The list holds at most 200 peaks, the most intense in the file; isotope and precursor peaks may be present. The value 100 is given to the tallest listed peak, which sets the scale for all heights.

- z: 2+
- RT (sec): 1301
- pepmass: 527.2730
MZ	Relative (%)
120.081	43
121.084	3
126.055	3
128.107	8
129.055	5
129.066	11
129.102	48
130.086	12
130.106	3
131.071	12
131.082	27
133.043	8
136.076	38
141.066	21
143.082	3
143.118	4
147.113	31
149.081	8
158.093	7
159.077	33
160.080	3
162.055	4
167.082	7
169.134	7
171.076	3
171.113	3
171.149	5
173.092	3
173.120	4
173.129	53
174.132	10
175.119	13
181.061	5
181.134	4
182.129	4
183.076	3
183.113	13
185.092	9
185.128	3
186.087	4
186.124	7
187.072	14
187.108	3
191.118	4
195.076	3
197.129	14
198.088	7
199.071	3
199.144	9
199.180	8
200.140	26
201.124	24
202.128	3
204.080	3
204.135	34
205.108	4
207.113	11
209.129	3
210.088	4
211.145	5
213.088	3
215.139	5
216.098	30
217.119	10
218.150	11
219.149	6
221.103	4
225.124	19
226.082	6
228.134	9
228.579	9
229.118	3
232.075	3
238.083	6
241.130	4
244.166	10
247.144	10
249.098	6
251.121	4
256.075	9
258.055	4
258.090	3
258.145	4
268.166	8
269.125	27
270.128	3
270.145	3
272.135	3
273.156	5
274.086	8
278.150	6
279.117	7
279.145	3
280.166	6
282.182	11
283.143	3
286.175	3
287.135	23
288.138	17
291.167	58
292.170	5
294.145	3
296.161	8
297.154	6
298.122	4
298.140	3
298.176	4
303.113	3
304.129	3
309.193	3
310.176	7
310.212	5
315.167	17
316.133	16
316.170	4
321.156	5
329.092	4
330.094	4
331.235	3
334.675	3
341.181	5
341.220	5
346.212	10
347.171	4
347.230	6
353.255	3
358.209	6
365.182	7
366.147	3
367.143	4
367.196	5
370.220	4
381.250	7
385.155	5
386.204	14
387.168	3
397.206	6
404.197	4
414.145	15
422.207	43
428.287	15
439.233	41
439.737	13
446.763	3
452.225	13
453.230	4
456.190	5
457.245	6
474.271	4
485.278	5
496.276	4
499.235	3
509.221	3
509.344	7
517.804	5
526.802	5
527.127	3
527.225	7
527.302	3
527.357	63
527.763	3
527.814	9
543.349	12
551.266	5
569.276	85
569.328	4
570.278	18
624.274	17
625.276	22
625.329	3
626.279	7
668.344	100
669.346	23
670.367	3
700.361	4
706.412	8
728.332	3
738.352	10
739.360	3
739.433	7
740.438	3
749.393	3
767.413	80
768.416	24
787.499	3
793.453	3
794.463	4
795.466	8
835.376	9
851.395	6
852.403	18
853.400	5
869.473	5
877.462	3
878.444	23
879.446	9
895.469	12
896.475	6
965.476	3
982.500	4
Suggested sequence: ASQVVFMSGK - 99%
Molecular formula: C46H76N12O14S
Monoisotopic mass: 1052.5325 Da
Error: -1.0 ppm
Explained intensity: 51%
Backbone bonds with an ion: 9 of 9
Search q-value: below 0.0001
Source protein: Kinesin-like protein KIF14 (KIF14, Q15058)
Residues: 377-386
Taxon: Homo sapiens
Measured neutral mass: 1052.531 Da
Stretches of unproven order: none
Marked peaks:
120.081 → imm. F
121.084 → imm. F isotope
129.102 → y1-H2O
130.086 → y1-NH3
130.106 → y1-H2O isotope
131.082 → a2
141.066 → b2-H2O
147.113 → y1
159.077 → b2
160.080 → b2 isotope
171.149 → internal-VV-CO
186.124 → y2-H2O
187.108 → y2-NH3
198.088 → internal-SQ-H2O
199.144 → internal-VV
200.140 → internal-QV-CO
204.135 → y2
216.098 → internal-SQ
219.149 → internal-VF-CO
228.134 → internal-QV
247.144 → internal-VF
251.121 → internal-FM-CO
269.125 → b3-H2O
270.128 → b3-H2O isotope
273.156 → y3-H2O
279.117 → internal-FM
287.135 → b3
291.167 → y3
292.170 → y3 isotope
297.154 → internal-SQV-H2O
315.167 → internal-SQV
316.170 → internal-SQV isotope
334.675 → y6++
346.212 → internal-VVF
358.209 → a4
366.147 → internal-FMS
386.204 → b4
404.197 → y4-H2O
422.207 → y4
439.233 → y8-H2O++
439.737 → y8-H2O++ isotope
474.271 → internal-QVVF
551.266 → y5-H2O
569.276 → y5
570.278 → y5 isotope
668.344 → y6
669.346 → y6 isotope
767.413 → y7
768.416 → y7 isotope
877.462 → y8-H2O
878.444 → y8-NH3
879.446 → y8-NH3 isotope
895.469 → y8
896.475 → y8 isotope
965.476 → y9-NH3
982.500 → y9

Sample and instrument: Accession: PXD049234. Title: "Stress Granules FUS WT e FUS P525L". Taxon: Homo sapiens. Sample conditions: material: stress granule immunoprecipitate; genotype: FUS P525L; treatment: anti-GFP pull-down (GFP-G3BP1); stress: sodium arsenite 0.5 mM. The proteins had been digested by trypsin. These are HCD spectra acquired on Orbitrap Exploris 480.